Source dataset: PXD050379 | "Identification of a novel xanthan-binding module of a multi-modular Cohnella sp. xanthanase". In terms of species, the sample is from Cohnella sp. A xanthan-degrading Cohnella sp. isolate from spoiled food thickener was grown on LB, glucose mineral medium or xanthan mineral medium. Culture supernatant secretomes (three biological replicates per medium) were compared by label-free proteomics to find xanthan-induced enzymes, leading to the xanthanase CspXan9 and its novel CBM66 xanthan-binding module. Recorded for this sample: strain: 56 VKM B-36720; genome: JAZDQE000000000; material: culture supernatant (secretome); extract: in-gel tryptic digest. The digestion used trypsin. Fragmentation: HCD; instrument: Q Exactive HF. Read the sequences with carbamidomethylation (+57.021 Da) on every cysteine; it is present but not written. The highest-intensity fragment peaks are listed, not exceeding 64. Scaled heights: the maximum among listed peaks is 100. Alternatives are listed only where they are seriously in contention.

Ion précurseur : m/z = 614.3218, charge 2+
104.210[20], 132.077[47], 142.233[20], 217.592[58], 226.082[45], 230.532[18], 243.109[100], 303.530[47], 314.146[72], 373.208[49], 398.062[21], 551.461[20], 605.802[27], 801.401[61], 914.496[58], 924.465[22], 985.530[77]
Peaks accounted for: 373.208 [y3], 914.496 [y8], 985.530 [y9], 243.109 [b2], 314.146 [b3], 226.082 [b2-NH3], 605.802 [p-NH3++]
Best hit: NQALNEGKPEK
Estimated confidence: good, 90%
Calculated monoisotopic mass: 1226.6255 Da; Explained intensity: 56%